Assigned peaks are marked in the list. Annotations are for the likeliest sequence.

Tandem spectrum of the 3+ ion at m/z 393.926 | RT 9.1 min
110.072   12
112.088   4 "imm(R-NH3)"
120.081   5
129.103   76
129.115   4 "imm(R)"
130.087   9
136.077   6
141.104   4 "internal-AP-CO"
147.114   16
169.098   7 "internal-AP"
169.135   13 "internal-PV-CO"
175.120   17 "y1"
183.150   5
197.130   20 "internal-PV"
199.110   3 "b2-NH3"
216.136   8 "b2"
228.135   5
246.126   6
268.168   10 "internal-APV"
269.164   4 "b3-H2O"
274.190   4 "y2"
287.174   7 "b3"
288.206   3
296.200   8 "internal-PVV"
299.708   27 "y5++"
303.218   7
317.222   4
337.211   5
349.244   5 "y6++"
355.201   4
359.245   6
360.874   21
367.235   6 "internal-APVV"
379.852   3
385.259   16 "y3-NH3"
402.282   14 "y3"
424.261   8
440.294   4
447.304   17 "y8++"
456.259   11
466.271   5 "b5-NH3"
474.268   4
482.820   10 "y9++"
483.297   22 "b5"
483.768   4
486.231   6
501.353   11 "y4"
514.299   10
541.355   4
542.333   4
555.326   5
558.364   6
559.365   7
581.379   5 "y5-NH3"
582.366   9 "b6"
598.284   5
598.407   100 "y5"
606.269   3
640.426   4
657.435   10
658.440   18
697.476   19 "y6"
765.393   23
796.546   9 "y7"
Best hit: SKAPVVPVKVR
How sure: 0.99
Could also be: none
Modifications: none
Molecular formula: C54H98N16O13
Theoretical neutral mass: 1178.7499 Da
Intensity explained: 54%
Cleavages seen: 9 of 10
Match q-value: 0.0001
Residues whose order the peaks leave open: S1-K2

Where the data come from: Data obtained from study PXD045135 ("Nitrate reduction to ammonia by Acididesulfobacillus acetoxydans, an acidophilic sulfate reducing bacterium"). Material from Acididesulfobacillus acetoxydans was analysed. Cells sonicated, proteins reduced, alkylated, captured by protein aggregation capture, trypsin digested, C8 cleanup; nanoLC EASY-nLC1000 C18 50 min gradient, Orbitrap Exploris 480 DDA, MaxQuant LFQ. Conditions of this sample: strain: DSM 29876; material: cells; medium: anoxic basal medium with glycerol and yeast extract; time: mid-exponential phase; treatment: sulfate as electron acceptor (20 mM sulfate). enzyme=trypsin. Data were collected with HCD fragmentation on Orbitrap Exploris 480.